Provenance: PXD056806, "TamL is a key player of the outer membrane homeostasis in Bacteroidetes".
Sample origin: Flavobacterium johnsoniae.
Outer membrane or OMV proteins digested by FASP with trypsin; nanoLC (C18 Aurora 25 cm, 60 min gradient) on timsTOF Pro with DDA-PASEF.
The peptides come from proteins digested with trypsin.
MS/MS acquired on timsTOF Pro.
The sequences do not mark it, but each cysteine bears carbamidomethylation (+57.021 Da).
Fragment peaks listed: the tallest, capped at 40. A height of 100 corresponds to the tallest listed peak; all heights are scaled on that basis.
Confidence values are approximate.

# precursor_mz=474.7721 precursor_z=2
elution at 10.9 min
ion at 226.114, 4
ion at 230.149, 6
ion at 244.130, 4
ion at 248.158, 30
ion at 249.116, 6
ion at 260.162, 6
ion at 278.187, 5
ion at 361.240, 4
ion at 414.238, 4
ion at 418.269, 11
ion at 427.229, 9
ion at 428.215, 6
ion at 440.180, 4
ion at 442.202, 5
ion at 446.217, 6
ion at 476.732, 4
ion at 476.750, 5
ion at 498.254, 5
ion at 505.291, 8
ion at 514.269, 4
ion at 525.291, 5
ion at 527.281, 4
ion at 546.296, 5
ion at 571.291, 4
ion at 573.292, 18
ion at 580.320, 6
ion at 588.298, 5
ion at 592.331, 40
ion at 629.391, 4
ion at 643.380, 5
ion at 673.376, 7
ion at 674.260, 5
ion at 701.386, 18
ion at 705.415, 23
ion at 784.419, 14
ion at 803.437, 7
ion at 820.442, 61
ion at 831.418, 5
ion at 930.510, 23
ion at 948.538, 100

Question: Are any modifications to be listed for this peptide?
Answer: The answer is no.

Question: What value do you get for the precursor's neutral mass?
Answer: 947.530 Da = 2 × (m/z − 1.00728).

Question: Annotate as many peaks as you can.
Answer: 248.16 (y(2) +TK) | 361.24 (y(3) +L) | 418.27 (y(4) +G) | 505.29 (y(5) +S) | 592.33 (y(6) +S) | 705.42 (y(7) +I) | 820.44 (y(8) +D) | 244.13 (b(2) +KD) | 588.30 (b(6)) | 701.39 (b(7) +L) | 230.15 (y(2)-18) | 784.42 (b(8)-18) | 948.54 (precursor)

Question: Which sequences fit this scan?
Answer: KDISSGLTK
ID confidence: 0.99